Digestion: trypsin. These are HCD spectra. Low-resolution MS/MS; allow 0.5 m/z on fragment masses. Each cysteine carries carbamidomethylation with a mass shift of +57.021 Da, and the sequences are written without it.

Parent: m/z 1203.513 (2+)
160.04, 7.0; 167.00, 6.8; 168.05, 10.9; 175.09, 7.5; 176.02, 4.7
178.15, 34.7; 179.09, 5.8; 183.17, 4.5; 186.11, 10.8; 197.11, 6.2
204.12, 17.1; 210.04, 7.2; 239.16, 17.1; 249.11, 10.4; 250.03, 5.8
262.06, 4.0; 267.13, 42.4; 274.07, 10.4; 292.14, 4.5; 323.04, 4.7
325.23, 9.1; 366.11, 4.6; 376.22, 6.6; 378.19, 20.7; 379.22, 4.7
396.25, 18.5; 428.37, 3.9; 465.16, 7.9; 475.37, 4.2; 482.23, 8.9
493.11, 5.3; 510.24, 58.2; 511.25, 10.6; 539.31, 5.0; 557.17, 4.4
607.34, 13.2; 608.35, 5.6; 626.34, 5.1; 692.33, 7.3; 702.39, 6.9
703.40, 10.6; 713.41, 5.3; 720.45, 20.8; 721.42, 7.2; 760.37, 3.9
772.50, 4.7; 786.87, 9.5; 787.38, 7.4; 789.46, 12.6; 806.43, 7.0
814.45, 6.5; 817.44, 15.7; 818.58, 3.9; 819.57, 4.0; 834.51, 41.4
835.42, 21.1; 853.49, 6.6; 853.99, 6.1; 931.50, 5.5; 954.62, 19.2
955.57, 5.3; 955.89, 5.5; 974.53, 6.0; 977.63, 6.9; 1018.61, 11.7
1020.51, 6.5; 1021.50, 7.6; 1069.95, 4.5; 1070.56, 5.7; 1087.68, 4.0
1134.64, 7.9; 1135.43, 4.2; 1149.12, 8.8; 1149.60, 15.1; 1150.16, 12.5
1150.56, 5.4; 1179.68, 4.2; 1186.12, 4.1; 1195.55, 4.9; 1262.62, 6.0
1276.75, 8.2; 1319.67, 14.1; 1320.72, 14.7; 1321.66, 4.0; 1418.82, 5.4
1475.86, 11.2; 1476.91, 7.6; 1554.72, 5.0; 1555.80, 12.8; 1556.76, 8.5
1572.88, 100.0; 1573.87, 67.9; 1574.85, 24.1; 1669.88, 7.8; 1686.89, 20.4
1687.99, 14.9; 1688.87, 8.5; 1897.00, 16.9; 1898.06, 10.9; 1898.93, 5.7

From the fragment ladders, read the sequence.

The precursor ion at m/z 1203.513 carries charge 2+, so its neutral mass is 2405.011 Da.

The y ions, taken from the C-terminus, build up from water plus a proton (19.018):
y1 175.09: +156.07 = R
y3 376.22: +201.13 = possibly N + S
y4 539.31: +163.09 = Y
y5 626.34: +87.03 = S
y6 713.41: +87.07 = S
y7 814.45: +101.04 = T
y8 974.53: +160.08 = C(+57.02)
y9 1134.64: +160.11 = C(+57.02)
y10 1262.62: +127.98 = K/Q
y11 1319.67: +57.05 = G
y12 1418.82: +99.15 = V
y13 1475.86: +57.04 = G
y14 1572.88: +97.02 = P
y15 1686.89: +114.01 = N
y17 1897.00: +210.11 = possibly L/I + P
Between the last y ion and the whole peptide (MH+): 509.02 = residues left unassigned

Reading the b ions from the N-terminus, with a proton (1.007) as the start:
b2 267.13: +266.12 = possibly E + H
b3 396.25: +129.12 = E
b4 510.24: +113.99 = N
b5 607.34: +97.10 = P
b6 720.45: +113.11 = L/I
b7 834.51: +114.06 = N
b8 931.50: +96.99 = P
b? 1087.68: +156.18 = possibly R, or G + V

Sequence with mass gaps: (266.12 Da)ENPLNPGVG(K/Q)CCTSSY(201.13 Da)R. Any L could be I.

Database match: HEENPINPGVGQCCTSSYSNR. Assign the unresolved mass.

The gap of 266.12 is HE, calculated 266.102.
The gap of 201.13 is SN, calculated 201.075.
The peptide's calculated mass is 2405.012 Da.

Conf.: high
Identified fragments: y1 at 175.09; a2 at 239.16; b2-18 at 249.11; b2 at 267.13; y3 at 376.22; b3-18 at 378.19; b3 at 396.25; a4 at 482.23; b4 at 510.24; b4 isotope at 511.25; y4 at 539.31; b5 at 607.34; y5 at 626.34; b6-18 at 702.39; b6-17 at 703.40; y6 at 713.41; b6 at 720.45; b6 isotope at 721.42; y14^2+ at 786.87; a7 at 806.43; y7 at 814.45; b7-17 at 817.44; b7-17 isotope at 818.58; b7 at 834.51; b7 isotope at 835.42; b8 at 931.50; y8 at 974.53; b10 at 1087.68; y9 at 1134.64; y10 at 1262.62; y11 at 1319.67; y11 isotope at 1320.72; y12 at 1418.82; y13 at 1475.86; y13 isotope at 1476.91; y14-18 at 1554.72; y14-17 at 1555.80; y14-17 isotope at 1556.76; y14 at 1572.88; y14 isotope at 1573.87; y15-17 at 1669.88; y15 at 1686.89; y15 isotope at 1687.99; y17 at 1897.00; y17 isotope at 1898.06